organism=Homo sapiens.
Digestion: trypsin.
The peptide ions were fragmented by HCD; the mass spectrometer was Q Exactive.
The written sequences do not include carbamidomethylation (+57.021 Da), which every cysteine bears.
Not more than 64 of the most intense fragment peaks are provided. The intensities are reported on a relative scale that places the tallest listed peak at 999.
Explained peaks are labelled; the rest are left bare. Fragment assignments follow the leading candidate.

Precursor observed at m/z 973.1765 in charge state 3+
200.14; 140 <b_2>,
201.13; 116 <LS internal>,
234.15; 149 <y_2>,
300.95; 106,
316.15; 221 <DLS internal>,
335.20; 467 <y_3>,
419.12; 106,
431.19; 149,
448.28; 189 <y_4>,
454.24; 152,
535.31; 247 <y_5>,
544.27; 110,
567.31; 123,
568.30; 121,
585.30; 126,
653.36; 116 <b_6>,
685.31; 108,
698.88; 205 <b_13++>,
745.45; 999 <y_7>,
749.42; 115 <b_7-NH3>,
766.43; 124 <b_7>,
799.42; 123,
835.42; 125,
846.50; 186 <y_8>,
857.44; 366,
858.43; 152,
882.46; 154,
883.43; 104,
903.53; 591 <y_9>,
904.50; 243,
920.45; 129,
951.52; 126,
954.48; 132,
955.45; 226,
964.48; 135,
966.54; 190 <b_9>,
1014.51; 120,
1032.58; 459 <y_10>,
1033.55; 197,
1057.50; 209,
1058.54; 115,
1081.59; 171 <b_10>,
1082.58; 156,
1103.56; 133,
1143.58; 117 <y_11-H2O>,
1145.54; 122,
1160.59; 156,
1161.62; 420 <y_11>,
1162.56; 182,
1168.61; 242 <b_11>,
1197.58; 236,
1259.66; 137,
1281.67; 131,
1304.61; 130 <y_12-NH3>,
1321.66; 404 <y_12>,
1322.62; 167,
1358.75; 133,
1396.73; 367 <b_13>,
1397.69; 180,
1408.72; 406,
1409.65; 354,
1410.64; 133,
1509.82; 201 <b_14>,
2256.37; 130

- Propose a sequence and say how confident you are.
  AKPQLDLSIDSLDLSCEEGTPLSITSK
How sure: 99%
Runners-up: none in contention

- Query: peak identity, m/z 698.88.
  The ion at m/z 698.88 is b_13++, corresponding to the first 13 residues (AKPQLDLSIDSLD), charge 2+.